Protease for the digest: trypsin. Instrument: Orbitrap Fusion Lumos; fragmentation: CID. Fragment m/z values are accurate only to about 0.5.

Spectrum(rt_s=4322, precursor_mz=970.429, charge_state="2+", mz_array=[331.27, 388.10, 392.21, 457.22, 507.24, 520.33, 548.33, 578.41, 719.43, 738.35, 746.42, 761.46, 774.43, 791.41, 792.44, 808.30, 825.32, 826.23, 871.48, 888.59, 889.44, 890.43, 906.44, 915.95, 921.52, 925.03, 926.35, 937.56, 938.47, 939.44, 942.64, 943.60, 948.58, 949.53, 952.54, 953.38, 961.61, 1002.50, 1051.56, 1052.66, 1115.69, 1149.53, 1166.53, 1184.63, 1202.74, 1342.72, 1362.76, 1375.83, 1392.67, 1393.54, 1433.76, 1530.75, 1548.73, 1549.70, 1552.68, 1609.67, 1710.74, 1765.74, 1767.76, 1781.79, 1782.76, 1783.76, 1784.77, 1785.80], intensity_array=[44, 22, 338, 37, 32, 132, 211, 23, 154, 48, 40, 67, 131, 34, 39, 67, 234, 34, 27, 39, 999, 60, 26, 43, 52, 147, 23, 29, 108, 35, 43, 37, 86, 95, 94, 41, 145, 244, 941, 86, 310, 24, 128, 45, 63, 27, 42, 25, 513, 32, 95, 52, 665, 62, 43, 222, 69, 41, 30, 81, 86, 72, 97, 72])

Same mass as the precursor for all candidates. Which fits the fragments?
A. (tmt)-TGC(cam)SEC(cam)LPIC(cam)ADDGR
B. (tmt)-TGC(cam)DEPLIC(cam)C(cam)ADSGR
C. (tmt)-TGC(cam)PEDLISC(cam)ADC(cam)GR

The answer is C. The b and y ion matches total 7 for A, 14 for B and 23 for C.

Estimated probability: 99%
Explained peaks: 889.44 -> b6, 1051.56 -> y9, 1548.73 -> b12, 1392.67 -> y12, 392.21 -> y3, 1115.69 -> b8, 1002.50 -> b7, 825.32 -> y7, 1609.67 -> y14, 548.33 -> b3, 961.61 -> precursor-H2O++, 520.33 -> a3, 774.43 -> b5, 1166.53 -> y10, 938.47 -> y8, 1433.76 -> b11, 1052.66 -> y9 iso1, 808.30 -> y7-NH3, 1202.74 -> b9, 1549.70 -> b12 iso1, 890.43 -> b6 iso1, 1530.75 -> b12-H2O, 921.52 -> y8-NH3, 738.35 -> y6, 1184.63 -> b9-H2O, 331.27 -> b1, 1552.68 -> y13, 1362.76 -> b10, 1765.74 -> b14, 746.42 -> a5, 939.44 -> y8 iso1, 826.23 -> y7 iso1, 1393.54 -> y12 iso1, 507.24 -> y4, 871.48 -> b6-H2O, 1149.53 -> y10-NH3, 578.41 -> y5